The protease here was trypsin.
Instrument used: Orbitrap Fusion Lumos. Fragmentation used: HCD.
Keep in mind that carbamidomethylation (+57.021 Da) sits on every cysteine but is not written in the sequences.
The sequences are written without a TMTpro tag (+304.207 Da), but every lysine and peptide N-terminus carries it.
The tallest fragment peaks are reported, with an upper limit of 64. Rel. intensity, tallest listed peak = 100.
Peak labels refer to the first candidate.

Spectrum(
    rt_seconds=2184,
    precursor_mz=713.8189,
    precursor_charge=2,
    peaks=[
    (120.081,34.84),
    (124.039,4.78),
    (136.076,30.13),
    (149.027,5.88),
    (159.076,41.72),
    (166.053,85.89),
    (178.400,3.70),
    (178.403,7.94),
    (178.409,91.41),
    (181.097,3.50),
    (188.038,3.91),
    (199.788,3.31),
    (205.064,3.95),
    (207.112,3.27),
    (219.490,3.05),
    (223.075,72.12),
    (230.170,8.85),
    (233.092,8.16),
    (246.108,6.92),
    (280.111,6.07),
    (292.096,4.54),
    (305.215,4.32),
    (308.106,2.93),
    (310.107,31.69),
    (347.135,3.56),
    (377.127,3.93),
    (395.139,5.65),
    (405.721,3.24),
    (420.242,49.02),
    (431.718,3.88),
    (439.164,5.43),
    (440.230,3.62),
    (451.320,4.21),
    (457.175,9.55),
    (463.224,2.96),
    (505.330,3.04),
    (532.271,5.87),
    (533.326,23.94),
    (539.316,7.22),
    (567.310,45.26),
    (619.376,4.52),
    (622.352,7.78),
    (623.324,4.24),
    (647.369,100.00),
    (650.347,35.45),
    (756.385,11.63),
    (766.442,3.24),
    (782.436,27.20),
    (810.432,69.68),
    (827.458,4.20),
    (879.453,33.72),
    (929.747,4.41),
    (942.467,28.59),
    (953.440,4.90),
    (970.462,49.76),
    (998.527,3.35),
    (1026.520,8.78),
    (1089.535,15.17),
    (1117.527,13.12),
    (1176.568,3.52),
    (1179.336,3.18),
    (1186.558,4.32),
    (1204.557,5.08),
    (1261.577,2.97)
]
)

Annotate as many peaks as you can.
imm. F 120.08, imm. Y 136.08, y2-CH4SO 159.08, y1 166.05, y2-H2O 205.06, y2 223.08, y3-CH4SO 246.11, internal CF-CO 280.11, y3-H2O 292.10, cleaved tag 305.22, internal CF 308.11, y3 310.11, internal CFS-H2O 377.13, internal CFS 395.14, b1 420.24, y4-H2O 439.16, y4 457.18, a2 505.33, b2 533.33, a3 619.38, b3 647.37, a4 782.44, b4 810.43, a5 942.47, b5-NH3 953.44, b5 970.46, a6 1089.54, b6 1117.53, a7 1176.57, b7-H2O 1186.56, b7 1204.56, b8 1261.58

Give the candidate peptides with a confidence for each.
DLNYCFSGM[Oxidation] 99%

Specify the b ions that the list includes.
b1, b2, b3, b4, b5, b6, b7 and b8.

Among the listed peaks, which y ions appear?
y1, y2, y3 and y4.

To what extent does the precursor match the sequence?
The mass error is +0.2 ppm, as the calculated m/z is 713.8187.

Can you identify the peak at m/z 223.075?
The m/z 223.075 peak is y2, meaning the last 2 residues (GM), charge 1+.